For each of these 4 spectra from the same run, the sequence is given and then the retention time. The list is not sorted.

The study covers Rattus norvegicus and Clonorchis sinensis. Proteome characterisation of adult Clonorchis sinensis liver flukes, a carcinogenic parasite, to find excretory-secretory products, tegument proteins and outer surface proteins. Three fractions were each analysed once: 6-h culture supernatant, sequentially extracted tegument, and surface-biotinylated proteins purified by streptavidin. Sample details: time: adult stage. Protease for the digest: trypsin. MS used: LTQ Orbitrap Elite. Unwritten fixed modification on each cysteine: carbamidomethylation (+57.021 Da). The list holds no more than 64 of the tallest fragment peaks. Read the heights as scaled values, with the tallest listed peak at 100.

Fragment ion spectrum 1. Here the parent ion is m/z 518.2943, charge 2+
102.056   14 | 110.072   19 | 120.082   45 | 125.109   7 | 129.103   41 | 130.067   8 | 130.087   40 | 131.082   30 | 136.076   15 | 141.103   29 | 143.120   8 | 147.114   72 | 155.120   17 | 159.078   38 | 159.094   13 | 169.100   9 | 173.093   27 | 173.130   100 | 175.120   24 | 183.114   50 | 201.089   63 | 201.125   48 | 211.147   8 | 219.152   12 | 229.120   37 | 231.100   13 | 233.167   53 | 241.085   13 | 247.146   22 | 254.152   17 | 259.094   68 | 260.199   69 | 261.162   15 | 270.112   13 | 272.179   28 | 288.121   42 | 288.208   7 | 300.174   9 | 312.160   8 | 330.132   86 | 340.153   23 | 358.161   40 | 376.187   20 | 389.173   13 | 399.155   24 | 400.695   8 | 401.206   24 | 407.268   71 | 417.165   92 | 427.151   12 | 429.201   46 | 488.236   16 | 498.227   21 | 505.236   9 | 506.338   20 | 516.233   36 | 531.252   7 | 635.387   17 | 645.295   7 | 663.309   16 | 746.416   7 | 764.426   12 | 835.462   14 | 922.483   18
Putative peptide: LSAEEVFIK
Match probability: 99%
Fragment assignments: Imm-E = 102.056, Imm-F = 120.082, y1-H2O = 129.103, y1-NH3 = 130.087, y1 = 147.114, a2 = 173.130, b2-H2O = 183.114, b2 = 201.125, b3-H2O = 254.152, y2 = 260.199, int(SAE-H2O) = 270.112, int(SAE) = 288.121, int(AEE) = 330.132, int(EEV-H2O) = 340.153, int(EEV) = 358.161, int(EVF) = 376.187, b4 = 401.206, y3 = 407.268, int(SAEE) = 417.165, int(AEEV) = 429.201, int(EEVF) = 505.236, y4 = 506.338, y5 = 635.387, y6-H2O = 746.416, y6 = 764.426, y7 = 835.462
Eluted at 19.4 min

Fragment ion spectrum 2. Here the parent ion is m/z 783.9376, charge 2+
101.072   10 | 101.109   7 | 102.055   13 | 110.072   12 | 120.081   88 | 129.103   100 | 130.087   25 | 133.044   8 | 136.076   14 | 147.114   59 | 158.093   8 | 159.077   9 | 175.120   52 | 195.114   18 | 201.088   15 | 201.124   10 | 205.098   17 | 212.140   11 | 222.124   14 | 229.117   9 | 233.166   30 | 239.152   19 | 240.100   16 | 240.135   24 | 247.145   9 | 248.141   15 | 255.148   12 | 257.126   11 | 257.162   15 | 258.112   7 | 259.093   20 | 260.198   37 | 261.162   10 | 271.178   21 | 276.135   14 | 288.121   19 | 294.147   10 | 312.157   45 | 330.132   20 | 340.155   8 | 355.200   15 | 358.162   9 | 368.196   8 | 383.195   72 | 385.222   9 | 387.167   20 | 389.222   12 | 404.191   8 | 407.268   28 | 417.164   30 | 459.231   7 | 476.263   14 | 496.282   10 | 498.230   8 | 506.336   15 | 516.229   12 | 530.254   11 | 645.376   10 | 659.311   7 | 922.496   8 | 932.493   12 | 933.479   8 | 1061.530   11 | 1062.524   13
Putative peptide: KQQFLSAEEVFIK
Match probability: 99%
Fragment assignments: Imm-Q = 101.072, a1 = 101.109, Imm-E = 102.055, Imm-F = 120.081, y1-H2O = 129.103, y1-NH3 = 130.087, y1 = 147.114, b2-H2O = 239.152, b2-NH3 = 240.135, b2 = 257.162, y2 = 260.198, int(SAE) = 288.121, int(AEE) = 330.132, int(EEV-H2O) = 340.155, int(EEV) = 358.162, b3-NH3 = 368.196, b3 = 385.222, int(QFL) = 389.222, y3 = 407.268, int(SAEE) = 417.164, y4 = 506.336, b5 = 645.376, y8 = 922.496, b8 = 932.493, b9 = 1061.530, b9 13C = 1062.524
Eluted at 26.6 min

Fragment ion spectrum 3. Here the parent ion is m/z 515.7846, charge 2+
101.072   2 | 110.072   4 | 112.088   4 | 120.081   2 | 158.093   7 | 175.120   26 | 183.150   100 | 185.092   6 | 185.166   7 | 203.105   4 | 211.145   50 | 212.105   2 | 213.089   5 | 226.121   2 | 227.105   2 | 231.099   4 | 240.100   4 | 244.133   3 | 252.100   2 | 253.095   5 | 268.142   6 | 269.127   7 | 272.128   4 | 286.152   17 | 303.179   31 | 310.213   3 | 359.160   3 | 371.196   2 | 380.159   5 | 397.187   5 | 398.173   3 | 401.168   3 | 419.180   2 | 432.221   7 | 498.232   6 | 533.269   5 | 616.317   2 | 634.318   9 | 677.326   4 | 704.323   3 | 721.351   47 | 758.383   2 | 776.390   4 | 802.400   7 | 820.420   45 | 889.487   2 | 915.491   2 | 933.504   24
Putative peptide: PLVSTTEQR
Match probability: 99%
Fragment assignments: Imm-Q = 101.072, Imm-R-NH3 = 112.088, y1-NH3 = 158.093, y1 = 175.120, a2 = 183.150, int(TT-H2O) = 185.092, int(TT) = 203.105, b2 = 211.145, int(TE-H2O) = 213.089, int(TE) = 231.099, y2-NH3 = 286.152, y2 = 303.179, b3 = 310.213, int(TEQ) = 359.160, int(STTE) = 419.180, y3 = 432.221, y4 = 533.269, y5 = 634.318, y6-NH3 = 704.323, y6 = 721.351, y7 = 820.420, y8-H2O = 915.491, y8 = 933.504
Eluted at 52.0 min

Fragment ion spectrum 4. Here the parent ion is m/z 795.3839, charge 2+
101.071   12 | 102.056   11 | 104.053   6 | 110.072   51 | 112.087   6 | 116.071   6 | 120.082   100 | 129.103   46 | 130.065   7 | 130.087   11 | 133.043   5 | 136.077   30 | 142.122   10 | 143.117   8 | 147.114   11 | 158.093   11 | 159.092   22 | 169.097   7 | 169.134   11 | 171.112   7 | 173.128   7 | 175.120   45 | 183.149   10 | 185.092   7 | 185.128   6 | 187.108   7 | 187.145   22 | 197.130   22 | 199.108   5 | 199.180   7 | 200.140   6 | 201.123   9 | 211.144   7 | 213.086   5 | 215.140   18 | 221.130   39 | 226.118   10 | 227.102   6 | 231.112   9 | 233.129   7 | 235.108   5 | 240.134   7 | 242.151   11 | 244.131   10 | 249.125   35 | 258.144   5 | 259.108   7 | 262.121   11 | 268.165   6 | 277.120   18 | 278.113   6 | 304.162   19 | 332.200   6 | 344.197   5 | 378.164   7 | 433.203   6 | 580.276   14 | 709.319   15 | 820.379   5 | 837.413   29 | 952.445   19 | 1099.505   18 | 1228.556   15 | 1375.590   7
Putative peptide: ITFEFDKEFEER
Match probability: 99%
Fragment assignments: Imm-E = 102.056, Imm-R-NH3 = 112.087, Imm-F = 120.082, y1-NH3 = 158.093, y1 = 175.120, a2 = 187.145, b2-H2O = 197.130, b2 = 215.140, int(TF-CO) = 221.130, int(TF-H2O) = 231.112, int(KE-H2O) = 240.134, int(DK) = 244.131, int(TF) = 249.125, int(KE) = 258.144, int(FE-H2O) = 259.108, int(FE) = 277.120, y2 = 304.162, b3-H2O = 344.197, y3 = 433.203, y4 = 580.276, y5 = 709.319, y6-NH3 = 820.379, y6 = 837.413, y7 = 952.445, y8 = 1099.505, y9 = 1228.556
Eluted at 34.0 min